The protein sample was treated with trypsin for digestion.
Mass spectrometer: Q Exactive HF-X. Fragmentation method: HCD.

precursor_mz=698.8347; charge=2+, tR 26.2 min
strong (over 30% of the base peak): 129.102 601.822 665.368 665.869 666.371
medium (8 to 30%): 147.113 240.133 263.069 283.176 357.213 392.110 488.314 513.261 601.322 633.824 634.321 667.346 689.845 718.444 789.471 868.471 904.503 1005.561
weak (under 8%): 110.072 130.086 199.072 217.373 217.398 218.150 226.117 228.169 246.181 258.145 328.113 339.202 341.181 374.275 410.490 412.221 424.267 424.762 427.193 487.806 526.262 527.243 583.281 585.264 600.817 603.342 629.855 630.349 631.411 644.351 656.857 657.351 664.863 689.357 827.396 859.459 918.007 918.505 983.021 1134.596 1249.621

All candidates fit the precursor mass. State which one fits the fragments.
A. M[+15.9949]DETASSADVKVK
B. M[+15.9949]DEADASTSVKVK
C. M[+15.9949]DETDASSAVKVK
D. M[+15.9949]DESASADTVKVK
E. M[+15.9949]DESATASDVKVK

The answer is C, M[+15.9949]DETDASSAVKVK.

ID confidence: secure
Annotated peaks: 129.102 y1-18, 130.086 y1-17, 147.113 y1, 199.072 b2-64, 228.169 y2-18, 246.181 y2, 263.069 b2, 328.113 b3-64, 374.275 y3, 392.110 b3, 631.411 y6, 718.444 y7, 789.471 y8, 904.503 y9, 1005.561 y10, 1134.596 y11, 1249.621 y12